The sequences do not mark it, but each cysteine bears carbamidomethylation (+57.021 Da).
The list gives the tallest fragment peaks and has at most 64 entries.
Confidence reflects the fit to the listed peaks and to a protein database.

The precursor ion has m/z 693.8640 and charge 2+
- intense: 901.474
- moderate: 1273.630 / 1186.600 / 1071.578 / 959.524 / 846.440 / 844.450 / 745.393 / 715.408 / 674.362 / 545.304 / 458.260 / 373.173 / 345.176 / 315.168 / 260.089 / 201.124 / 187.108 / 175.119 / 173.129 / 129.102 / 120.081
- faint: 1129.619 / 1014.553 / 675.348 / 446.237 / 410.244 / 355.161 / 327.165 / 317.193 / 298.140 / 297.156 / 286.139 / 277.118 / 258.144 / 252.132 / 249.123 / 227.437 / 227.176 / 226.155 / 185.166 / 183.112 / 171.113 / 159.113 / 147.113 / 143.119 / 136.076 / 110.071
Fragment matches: 175.12 -> y1 +R, 317.19 -> y3 +AA, 446.24 -> y4 +E, 545.30 -> y5 +V, 715.41 -> y7 +GL, 844.45 -> y8 +E, 901.47 -> y9 +G, 1014.55 -> y10 +I, 1071.58 -> y11 +G, 1186.60 -> y12 +D, 1273.63 -> y13 +S, 201.12 -> b2 +IS, 373.17 -> b4 +DG, 183.11 -> b2-H2O, 298.14 -> b3-H2O, 355.16 -> b4-H2O, 173.13 -> a2, 345.18 -> a4, 143.12 -> int. GI-CO, 171.11 -> int. GI, 260.09 -> int. SDG, 286.14 -> int. DGI
Peptide matches: {"ISDGIGEGLVEAAR": "very strong"}
Modifications: none; Calculated monoisotopic mass: 1385.7151 Da; Share of listed intensity explained: 54%; Cleavages seen: 11 of 13; Organism: Paracoccus denitrificans; Stretches of unproven order: G8-L9
Probably mixed in: SVAGILTAGGVAQSR [z=2] - 187.11 -> b2, 258.14 -> b3, 315.17 -> b4, 745.39 -> y8, 846.44 -> y9, 959.52 -> y10

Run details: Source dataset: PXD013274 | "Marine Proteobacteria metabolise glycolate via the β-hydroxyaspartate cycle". The sample is from Paracoccus denitrificans PD1222. The sample: strain: PD1222; material: cells; time: mid-exponential phase; extract: SDS lysate, tryptic peptides (SP3). The protease here was trypsin. Instrument used: Q Exactive.